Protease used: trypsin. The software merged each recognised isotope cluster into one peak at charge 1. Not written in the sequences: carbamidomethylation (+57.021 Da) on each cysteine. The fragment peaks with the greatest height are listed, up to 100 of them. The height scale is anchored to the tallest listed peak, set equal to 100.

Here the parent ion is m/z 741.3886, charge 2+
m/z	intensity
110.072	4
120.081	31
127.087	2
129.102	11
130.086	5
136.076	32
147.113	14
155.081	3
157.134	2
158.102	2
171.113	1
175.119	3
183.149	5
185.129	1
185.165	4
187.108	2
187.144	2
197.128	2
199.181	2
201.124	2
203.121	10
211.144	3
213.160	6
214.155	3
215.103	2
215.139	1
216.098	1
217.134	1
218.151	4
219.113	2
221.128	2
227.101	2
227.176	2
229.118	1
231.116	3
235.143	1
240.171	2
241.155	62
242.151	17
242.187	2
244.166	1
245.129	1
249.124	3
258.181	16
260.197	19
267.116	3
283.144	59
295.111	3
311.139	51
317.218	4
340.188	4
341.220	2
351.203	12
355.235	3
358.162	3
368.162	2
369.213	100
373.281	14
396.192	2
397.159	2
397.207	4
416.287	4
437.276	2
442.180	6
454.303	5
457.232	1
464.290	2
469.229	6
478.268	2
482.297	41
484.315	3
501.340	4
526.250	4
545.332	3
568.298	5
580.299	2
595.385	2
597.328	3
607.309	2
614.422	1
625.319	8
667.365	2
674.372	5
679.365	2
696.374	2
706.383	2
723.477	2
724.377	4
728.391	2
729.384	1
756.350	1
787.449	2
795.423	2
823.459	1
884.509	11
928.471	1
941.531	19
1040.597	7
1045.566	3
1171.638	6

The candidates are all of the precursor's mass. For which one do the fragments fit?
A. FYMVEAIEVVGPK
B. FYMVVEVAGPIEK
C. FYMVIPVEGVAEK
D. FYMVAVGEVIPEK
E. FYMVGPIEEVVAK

The answer is E. Matched b and y ions per candidate: 7 for A, 6 for B, 6 for C, 6 for D and 13 for E.

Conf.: 0.99
Annotated peaks: 120.081 = F immonium, 129.102 = y1-H2O+, 130.086 = y1-NH3+, 136.076 = Y immonium, 147.113 = y1+, 201.124 = y2-NH3+, 218.151 = y2+, 283.144 = a2+, 311.139 = b2+, 317.218 = y3+, 340.188 = int PIE, 358.162 = int EEV, 397.207 = int GPIE, 416.287 = y4+, 442.180 = b3+, 457.232 = int EEVV, 469.229 = int PIEE, 545.332 = y5+, 568.298 = int PIEEV, 667.365 = int PIEEVV, 674.372 = y6+, 787.449 = y7+, 884.509 = y8+, 941.531 = y9+, 1040.597 = y10+, 1171.638 = y11+